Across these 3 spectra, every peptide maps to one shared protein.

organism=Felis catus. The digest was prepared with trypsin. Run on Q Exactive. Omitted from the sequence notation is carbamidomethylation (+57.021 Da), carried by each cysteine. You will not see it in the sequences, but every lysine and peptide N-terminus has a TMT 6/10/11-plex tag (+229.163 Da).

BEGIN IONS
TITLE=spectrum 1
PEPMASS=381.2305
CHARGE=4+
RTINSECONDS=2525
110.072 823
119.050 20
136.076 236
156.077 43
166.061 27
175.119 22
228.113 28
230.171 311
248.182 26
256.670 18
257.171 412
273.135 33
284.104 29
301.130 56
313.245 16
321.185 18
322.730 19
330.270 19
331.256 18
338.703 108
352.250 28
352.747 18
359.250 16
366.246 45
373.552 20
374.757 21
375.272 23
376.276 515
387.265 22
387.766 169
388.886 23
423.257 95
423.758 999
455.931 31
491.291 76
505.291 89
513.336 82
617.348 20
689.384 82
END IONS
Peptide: KGSDYHK, 0.98
Annotated peaks: y1 = 376.276, y2 = 513.336, y2^2 = 257.171, y3^2 = 338.703, b2^2 = 322.730, b3^2 = 366.246, b4^2 = 423.758, b5^2 = 505.291, y1-NH3 = 359.250, int YH-CO = 273.135, int YH = 301.130, immonium H = 110.072, immonium Y = 136.076, whole tag = 230.171

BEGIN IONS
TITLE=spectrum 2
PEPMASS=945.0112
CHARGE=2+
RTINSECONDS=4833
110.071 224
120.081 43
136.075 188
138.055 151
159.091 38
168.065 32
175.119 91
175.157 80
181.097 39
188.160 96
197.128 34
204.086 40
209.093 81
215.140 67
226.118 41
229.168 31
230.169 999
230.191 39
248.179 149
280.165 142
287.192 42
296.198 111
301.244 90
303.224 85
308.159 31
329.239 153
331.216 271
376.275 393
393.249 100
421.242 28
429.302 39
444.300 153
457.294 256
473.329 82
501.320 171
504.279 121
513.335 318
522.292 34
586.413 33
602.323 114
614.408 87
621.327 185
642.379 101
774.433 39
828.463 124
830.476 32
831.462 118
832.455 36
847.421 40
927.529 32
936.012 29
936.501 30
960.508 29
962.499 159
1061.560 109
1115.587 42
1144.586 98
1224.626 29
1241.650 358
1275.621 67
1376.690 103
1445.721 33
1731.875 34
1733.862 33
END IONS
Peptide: TLGLCGMVWEHK, 0.99
Annotated peaks: y1 = 376.275, y2 = 513.335, y3 = 642.379, y4 = 828.463, y5 = 927.529, y7 = 1115.587, y8 = 1275.621, y10 = 1445.721, b1 = 331.216, b2 = 444.300, b3 = 501.320, b4 = 614.408, b5 = 774.433, b6 = 831.462, b7 = 962.499, b8 = 1061.560, b10 = 1376.690, a1 = 303.224, a3 = 473.329, a4 = 586.413, precursor-H2O^2 = 936.012, precursor-NH3^2 = 936.501, immonium H = 110.071, immonium W = 159.091, whole tag = 230.169

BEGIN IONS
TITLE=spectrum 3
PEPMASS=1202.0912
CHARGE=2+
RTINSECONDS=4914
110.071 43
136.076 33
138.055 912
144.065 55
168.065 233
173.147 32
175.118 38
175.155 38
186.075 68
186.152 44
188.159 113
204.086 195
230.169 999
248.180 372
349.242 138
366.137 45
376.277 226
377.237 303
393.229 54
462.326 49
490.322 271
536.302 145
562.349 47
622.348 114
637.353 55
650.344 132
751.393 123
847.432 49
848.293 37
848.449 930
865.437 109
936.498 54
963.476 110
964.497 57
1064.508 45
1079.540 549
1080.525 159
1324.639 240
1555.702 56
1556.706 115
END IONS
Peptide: FLCTGGVDPYTDPNTCK, 0.99
Annotated peaks: y1 = 376.277, y2 = 536.302, y3 = 637.353, y5 = 848.449, y6 = 963.476, y7 = 1064.508, y9 = 1324.639, b1 = 377.237, b2 = 490.322, b3 = 650.344, b4 = 751.393, b6 = 865.437, b7 = 964.497, b8 = 1079.540, b12 = 1555.702, b6-H2O = 847.432, a1 = 349.242, a2 = 462.326, a3 = 622.348, immonium Y = 136.076, whole tag = 230.169

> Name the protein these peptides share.
Complement factor B (CFB, A0ABI7YSR0).

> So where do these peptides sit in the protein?
TLGLCGMVWEHK (474-485), KGSDYHK (486-492), FLCTGGVDPYTDPNTCK (683-699).

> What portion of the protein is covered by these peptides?
The sequence coverage is 36 of 767 residues, equal to 5%.